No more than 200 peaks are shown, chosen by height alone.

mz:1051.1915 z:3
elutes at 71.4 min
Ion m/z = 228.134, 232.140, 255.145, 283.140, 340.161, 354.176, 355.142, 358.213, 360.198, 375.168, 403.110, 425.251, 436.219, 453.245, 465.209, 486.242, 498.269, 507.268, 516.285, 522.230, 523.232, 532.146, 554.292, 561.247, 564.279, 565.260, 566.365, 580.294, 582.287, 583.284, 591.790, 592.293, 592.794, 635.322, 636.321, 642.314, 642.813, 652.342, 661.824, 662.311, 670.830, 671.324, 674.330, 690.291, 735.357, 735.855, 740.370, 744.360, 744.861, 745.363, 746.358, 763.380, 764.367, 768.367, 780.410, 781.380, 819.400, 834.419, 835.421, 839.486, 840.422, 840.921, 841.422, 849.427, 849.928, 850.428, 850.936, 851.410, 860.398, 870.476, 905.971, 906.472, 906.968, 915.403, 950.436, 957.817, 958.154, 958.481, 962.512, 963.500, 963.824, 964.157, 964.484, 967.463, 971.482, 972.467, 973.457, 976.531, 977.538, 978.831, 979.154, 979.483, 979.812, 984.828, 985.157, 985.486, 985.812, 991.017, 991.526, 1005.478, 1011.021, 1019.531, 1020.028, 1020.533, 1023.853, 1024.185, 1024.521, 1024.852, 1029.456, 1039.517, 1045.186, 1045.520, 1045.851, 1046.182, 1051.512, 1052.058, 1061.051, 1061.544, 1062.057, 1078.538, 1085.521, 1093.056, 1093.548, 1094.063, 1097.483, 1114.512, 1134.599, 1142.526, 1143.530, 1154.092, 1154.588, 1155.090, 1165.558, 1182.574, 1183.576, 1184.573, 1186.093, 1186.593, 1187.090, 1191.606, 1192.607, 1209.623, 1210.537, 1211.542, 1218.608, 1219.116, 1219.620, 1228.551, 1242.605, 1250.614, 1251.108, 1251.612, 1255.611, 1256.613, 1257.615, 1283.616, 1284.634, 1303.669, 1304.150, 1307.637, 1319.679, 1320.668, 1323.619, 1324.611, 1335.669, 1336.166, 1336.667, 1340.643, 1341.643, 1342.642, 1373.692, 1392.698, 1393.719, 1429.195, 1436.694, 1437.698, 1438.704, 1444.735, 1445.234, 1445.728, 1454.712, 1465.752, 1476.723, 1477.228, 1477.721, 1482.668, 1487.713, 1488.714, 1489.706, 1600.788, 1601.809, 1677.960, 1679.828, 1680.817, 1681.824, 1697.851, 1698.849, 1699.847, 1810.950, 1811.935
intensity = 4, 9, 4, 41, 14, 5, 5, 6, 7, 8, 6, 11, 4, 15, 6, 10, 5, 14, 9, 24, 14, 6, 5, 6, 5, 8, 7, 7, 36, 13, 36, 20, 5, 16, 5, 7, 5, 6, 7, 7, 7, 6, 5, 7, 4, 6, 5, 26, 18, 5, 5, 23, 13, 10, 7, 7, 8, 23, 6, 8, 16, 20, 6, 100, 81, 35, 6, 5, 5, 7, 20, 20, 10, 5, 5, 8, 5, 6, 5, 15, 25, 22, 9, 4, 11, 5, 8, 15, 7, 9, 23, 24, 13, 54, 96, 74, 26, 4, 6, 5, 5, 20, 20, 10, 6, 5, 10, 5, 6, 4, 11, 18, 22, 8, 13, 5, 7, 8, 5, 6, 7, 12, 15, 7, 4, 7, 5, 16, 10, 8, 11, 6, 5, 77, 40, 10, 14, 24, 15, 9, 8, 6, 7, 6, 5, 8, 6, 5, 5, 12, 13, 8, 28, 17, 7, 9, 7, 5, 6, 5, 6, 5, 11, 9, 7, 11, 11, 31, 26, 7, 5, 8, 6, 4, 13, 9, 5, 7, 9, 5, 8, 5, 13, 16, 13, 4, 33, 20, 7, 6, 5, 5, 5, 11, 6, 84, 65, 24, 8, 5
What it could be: {"QAPGQGLEWM(ox)GGIIPIFGTANYAQKFQGR": "highly likely"}
Mods: oxidation on M10; Chemical formula: C143H215N39O40S; Precursor mass error: -5.8 ppm; Bond coverage: 19 of 28
Fragment matches: int GGI at 228.134, y2 at 232.140, int PGQ at 283.140, int PGQG at 340.161, b4 at 354.176, y3 at 360.198, int M(ox)GGI at 375.168, int PGQGL at 453.245, b5-NH3 at 465.209, y4 at 507.268, b6-NH3 at 522.230, b6-NH3 13C at 523.232, int PGQGLE at 582.287, y10++ at 591.790, y10++ 13C at 592.293, y10++ 13C2 at 592.794, b7-NH3 at 635.322, b7-NH3 13C at 636.321, y11++ at 642.314, y11++ 13C at 642.813, b7 at 652.342, y12-H2O++ at 661.824, y12-NH3++ at 662.311, y12++ at 670.830, y13-H2O++ at 735.357, y13-NH3++ at 735.855, y13++ at 744.360, y13++ 13C at 744.861, y13++ 13C2 at 745.363, b8-H2O at 763.380, b8-NH3 at 764.367, b8 at 781.380, y15-H2O++ at 840.422, y15-NH3++ at 840.921, y15-NH3++ 13C at 841.422, y15++ at 849.427, y15++ 13C at 849.928, y15++ 13C2 at 850.428, y15++ 13C3 at 850.936, y16++ at 905.971, y16++ 13C at 906.472, y16++ 13C2 at 906.968, b9-NH3 at 950.436, y17++ at 962.512, b9 at 967.463, y27+++ at 984.828, y27+++ 13C at 985.157, y27+++ 13C2 at 985.486, y27+++ 13C3 at 985.812, y18++ at 991.017, y18++ 13C at 991.526, y19-NH3++ at 1011.021, y19++ at 1019.531, y19++ 13C at 1020.028, y19++ 13C2 at 1020.533, p-H2O+++ at 1045.186, p-H2O+++ 13C at 1045.520, p-H2O+++ 13C2 at 1045.851, p-H2O+++ 13C3 at 1046.182, y20-CH4SO++ at 1061.051, y20-CH4SO++ 13C at 1061.544, y20++ at 1093.056, y20++ 13C at 1093.548, b10-NH3 at 1097.483, b10 at 1114.512, y21-CH4SO++ at 1154.092, y21-CH4SO++ 13C at 1154.588, y21-CH4SO++ 13C2 at 1155.090, y10-NH3 at 1165.558, y10 at 1182.574, y10 13C at 1183.576, y10 13C2 at 1184.573, y21++ at 1186.093, y21++ 13C at 1186.593, y21++ 13C2 at 1187.090, b12-H2O at 1210.537, b12-H2O 13C at 1211.542, b12 at 1228.551, y22++ at 1250.614, y22++ 13C at 1251.108, y22++ 13C2 at 1251.612, y11 at 1283.616, y24-CH4SO++ at 1303.669, b13-H2O at 1323.619, b13-H2O 13C at 1324.611, y24++ at 1335.669, y24++ 13C at 1336.166, y24++ 13C2 at 1336.667, y12 at 1340.643, y12 13C at 1341.643, y12 13C2 at 1342.642, b14-H2O at 1436.694, b14-H2O 13C at 1437.698, b14-H2O 13C2 at 1438.704, y27-CH4SO++ at 1444.735, y27-CH4SO++ 13C at 1445.234, y27-CH4SO++ 13C2 at 1445.728, b14 at 1454.712, y27++ at 1476.723, y27++ 13C at 1477.228, y27++ 13C2 at 1477.721, y13 at 1487.713, y13 13C at 1488.714, y13 13C2 at 1489.706, y14 at 1600.788, y15-H2O at 1679.828, y15-NH3 at 1680.817, y15-NH3 13C at 1681.824, y15 at 1697.851, y15 13C at 1698.849, y15 13C2 at 1699.847, y16 at 1810.950

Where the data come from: Biological source: Homo sapiens. Protein cleavage by trypsin. Tandem mass spectra were obtained by HCD.